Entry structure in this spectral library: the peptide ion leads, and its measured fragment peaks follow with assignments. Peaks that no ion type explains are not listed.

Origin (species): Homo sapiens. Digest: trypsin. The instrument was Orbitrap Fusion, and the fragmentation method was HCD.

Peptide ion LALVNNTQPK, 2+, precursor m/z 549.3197
<129.102, 62> "y1-H2O"
<130.086, 22> "y1-NH3"
<147.112, 30> "y1"
<157.133, 49> "a2"
<185.129, 68> "b2"
<226.155, 14> "y2-H2O"
<229.093, 12> "internal NN"
<244.167, 42> "y2"
<298.212, 19> "b3"
<587.315, 13> "y5"
<684.337, 14> "y6-NH3"
<701.359, 100> "y6"
<800.426, 76> "y7"
<913.507, 55> "y8"
<984.546, 26> "y9"
How sure: near certain

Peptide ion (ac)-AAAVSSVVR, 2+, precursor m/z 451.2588
<143.082, 3> "internal AA"
<157.097, 6> "a2"
<158.093, 4> "y1-NH3"
<175.119, 22> "y1"
<185.092, 60> "b2"
<187.108, 3> "internal VS"
<228.134, 7> "a3"
<256.129, 43> "b3"
<257.162, 9> "y2-NH3"
<274.140, 5> "internal VSS"
<274.187, 3> "y2"
<355.199, 7> "b4"
<373.256, 5> "y3"
<460.288, 18> "y4"
<529.306, 3> "y5-H2O"
<547.320, 100> "y5"
<628.381, 5> "y6-H2O"
<646.390, 68> "y6"
<717.426, 28> "y7"
<788.461, 6> "y8"
How sure: near certain